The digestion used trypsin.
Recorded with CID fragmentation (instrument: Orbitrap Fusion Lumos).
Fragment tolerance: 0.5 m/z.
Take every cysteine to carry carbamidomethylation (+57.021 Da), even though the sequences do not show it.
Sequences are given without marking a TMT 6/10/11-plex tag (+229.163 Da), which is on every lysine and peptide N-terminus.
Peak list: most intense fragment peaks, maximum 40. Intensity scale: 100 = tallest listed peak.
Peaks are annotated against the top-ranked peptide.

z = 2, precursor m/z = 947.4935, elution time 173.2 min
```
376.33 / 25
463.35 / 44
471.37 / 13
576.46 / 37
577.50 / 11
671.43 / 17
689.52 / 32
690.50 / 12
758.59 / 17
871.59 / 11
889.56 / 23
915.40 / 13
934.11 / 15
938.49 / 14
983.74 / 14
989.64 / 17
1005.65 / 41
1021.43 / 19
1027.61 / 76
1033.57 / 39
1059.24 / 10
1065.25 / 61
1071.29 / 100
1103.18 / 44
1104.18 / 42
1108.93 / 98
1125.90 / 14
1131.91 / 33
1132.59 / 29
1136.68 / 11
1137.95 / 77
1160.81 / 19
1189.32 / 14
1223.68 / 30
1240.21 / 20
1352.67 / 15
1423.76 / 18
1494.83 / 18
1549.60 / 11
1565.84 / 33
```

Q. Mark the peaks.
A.
ion	m/z
y8	1005.65
y9	1136.68
y10	1223.68
y11	1352.67
y12	1423.76
y13	1494.83
y14	1565.84
b3	471.37
b5	671.43
b6	758.59
b7	889.56
b7-18	871.59
precursor-18^2	938.49

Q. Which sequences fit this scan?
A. VAAAESMPFLLECAR, probability 0.99